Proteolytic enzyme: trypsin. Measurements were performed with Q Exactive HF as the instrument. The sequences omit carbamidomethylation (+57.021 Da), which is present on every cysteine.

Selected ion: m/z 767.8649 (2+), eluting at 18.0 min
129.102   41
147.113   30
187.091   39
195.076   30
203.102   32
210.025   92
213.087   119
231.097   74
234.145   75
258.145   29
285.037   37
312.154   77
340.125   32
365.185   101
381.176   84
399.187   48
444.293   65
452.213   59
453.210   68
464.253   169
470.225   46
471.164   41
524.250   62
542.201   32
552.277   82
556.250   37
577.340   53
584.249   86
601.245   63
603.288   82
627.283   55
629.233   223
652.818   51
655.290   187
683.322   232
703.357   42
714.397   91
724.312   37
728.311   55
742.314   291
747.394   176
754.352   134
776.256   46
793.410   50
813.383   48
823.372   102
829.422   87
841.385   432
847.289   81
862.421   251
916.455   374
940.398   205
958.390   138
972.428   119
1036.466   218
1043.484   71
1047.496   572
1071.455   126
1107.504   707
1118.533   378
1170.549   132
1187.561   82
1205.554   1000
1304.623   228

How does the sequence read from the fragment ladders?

The neutral mass is 1533.715 Da for the 2+ precursor at m/z 767.8649.

Take water plus a proton (19.018) as the start and read the y series from the C-terminus:
y1 147.113: +128.095 = K
y2 234.145: +87.032 = S
y3 365.185: +131.040 = M
y4 464.253: +99.068 = V
y5 577.340: +113.087 = L/I
y6 714.397: +137.057 = H
y7 829.422: +115.025 = D
y8 916.455: +87.033 = S
y9 1047.496: +131.041 = M
y10 1118.533: +71.037 = A
y11 1205.554: +87.021 = S
y12 1304.623: +99.069 = V
Beyond the last y ion, up to the whole peptide (MH+): 230.10 = a gap (could be E + T, or M + V, in either order)

b series, read from the N-terminus, starting from a proton (1.007):
b2 231.097: +230.090 = a gap (could be E + T, or M + V, in either order)
b? 958.390: +727.293 = an unread stretch
b? 1170.549: +212.159 = a gap (could be L/I + V, in either order)
Gap from the last b ion to MH+ - H2O: 346.16 = an unread stretch

Putting the steps together: <230.090>VSAMSDHLVMSK. This is not a full sequence. Leu and Ile weigh the same, so both are written L.

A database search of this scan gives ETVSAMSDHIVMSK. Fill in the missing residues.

The gap of 230.090 is ET, calculated 230.090.
Calculated mass 1533.717 Da; observed 1533.715 Da.

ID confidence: 0.99
Annotation: 129.102 (y1-H2O); 147.113 (y1); 203.102 (a2); 213.087 (b2-H2O); 231.097 (b2); 234.145 (y2); 258.145 (VSA internal); 312.154 (b3-H2O); 340.125 (SDH internal); 365.185 (y3); 399.187 (b4-H2O); 453.210 (SDHI internal); 464.253 (y4); 470.225 (b5-H2O); 471.164 (MSDH internal); 524.250 (y9^2); 577.340 (y5); 603.288 (y11^2); 652.818 (y12^2); 714.397 (y6); 829.422 (y7); 916.455 (y8); 958.390 (b9); 1047.496 (y9); 1118.533 (y10); 1170.549 (b11); 1187.561 (y11-H2O); 1205.554 (y11); 1304.623 (y12)